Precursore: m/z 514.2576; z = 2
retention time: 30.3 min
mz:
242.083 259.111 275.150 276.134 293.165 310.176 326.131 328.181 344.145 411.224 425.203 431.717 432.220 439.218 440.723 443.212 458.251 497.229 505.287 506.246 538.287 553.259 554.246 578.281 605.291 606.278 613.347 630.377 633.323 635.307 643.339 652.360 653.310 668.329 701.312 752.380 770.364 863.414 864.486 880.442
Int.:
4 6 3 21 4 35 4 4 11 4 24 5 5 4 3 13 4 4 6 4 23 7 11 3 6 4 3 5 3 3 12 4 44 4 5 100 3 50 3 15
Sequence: FQVDLDYK
Confidence: 99%
Other contenders: nothing close
Molecular formula: C48H70N10O15; Matched intensity: 75%; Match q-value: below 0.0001; Order not fixed by the main ion series: Y7-K8
Peak annotations: 752.380 -> y6; 863.414 -> y7-NH3; 653.310 -> y5; 310.176 -> y2; 425.203 -> y3; 538.287 -> y4; 276.134 -> b2; 880.442 -> y7; 443.212 -> int(VDLD); 344.145 -> int(DLD); 432.220 -> y7-H2O 2+ isotope; 431.717 -> y7-H2O 2+; 701.312 -> b6-NH3; 440.723 -> y7 2+; 635.307 -> y5-H2O

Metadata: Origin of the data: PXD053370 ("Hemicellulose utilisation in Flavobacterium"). Organism(s): Flavobacterium sp. F52. Recorded for this sample: strain: DSM2064 (UW101); material: whole cells; medium: minimal A medium with xyloglucan. Peptides were produced with trypsin as the protease. Data were collected on Orbitrap Fusion.